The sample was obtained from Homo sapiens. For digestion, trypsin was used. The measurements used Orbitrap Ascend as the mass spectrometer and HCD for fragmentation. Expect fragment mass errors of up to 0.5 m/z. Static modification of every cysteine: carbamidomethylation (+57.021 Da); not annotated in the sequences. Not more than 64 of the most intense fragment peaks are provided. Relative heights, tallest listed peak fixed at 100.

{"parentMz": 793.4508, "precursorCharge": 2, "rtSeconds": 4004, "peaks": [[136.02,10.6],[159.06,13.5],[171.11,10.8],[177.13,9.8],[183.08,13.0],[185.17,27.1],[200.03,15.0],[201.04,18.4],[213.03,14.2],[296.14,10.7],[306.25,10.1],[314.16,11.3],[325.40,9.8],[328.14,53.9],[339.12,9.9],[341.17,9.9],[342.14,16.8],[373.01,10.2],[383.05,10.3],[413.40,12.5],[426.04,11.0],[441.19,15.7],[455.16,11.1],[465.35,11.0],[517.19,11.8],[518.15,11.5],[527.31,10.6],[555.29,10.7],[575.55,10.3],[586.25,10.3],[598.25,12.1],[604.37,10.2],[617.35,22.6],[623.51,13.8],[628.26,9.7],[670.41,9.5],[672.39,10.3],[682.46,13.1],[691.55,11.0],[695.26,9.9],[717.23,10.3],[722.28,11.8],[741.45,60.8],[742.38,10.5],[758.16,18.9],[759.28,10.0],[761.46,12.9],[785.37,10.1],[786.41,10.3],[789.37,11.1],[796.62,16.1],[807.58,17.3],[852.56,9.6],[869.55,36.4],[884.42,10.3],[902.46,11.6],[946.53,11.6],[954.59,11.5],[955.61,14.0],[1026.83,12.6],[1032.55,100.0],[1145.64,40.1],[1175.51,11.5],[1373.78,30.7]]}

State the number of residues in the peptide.
A total of 13 residues.

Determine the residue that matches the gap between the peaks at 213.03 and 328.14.
They sit 115.11 apart, and that matches aspartate (D) (residue mass 115.03).

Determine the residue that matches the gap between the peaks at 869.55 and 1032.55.
Measured gap 163.00 versus residue mass 163.06: a match to tyrosine (Y).

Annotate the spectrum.
136.02	Imm-Y
185.17	y1 or a2
213.03	b2
314.16	y2-H2O
328.14	b3
441.19	b4
741.45	y6
742.38	y6 13C
869.55	y7
1032.55	y8
1145.64	y9
1373.78	y11

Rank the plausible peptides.
VLDIIYQPQAIFR[Label:13C(6)15N(4)]
ID confidence: 0.99

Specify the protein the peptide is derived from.
Notchless protein homolog 1 (NLE1, Q9NVX2), residues 87 to 99.

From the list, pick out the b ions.
b2, b3 and b4.

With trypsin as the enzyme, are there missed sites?
None were missed.